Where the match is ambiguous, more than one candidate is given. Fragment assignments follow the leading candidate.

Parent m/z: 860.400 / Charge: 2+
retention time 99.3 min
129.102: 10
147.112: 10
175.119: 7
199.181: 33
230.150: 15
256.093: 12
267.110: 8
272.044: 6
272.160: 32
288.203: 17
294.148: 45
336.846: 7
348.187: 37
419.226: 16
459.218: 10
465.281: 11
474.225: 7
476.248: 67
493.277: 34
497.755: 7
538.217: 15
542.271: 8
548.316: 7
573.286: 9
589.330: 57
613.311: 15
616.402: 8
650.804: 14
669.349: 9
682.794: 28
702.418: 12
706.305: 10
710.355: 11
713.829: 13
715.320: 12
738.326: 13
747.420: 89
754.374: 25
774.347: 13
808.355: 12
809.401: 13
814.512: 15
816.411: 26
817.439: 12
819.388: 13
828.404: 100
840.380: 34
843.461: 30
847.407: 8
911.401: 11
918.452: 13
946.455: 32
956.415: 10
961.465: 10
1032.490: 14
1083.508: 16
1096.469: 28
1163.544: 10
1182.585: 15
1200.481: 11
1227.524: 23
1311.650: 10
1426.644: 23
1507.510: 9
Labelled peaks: y_1-18 at 129.102, y_1 at 147.112, a_2 at 199.181, y_2-64 at 230.150, y_2 at 294.148, a_4 at 465.281, b_4 at 493.277, y_4 at 538.217, y_5-64 at 573.286, y_11^2 at 682.794, b_12^2 at 713.829, y_6 at 774.347, b_7 at 809.401, precursor-64^2 at 828.404, y_7-64 at 847.407, y_7 at 911.401, b_8 at 946.455, y_9-64 at 1032.490, b_9 at 1083.508, y_9 at 1096.469, b_10 at 1182.585, y_10 at 1227.524, b_12 at 1426.644
What it could be:
1. IIEHMNAHHVEDM[Oxidation]K | 0.99
Molecular formula: C72H114N22O23S2
Explained intensity: 41%
Bonds covered: 9 of 13

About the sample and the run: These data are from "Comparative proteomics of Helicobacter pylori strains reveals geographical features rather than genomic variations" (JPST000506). Sample details: organism: Helicobacter pylori. The proteins underwent trypsin digestion.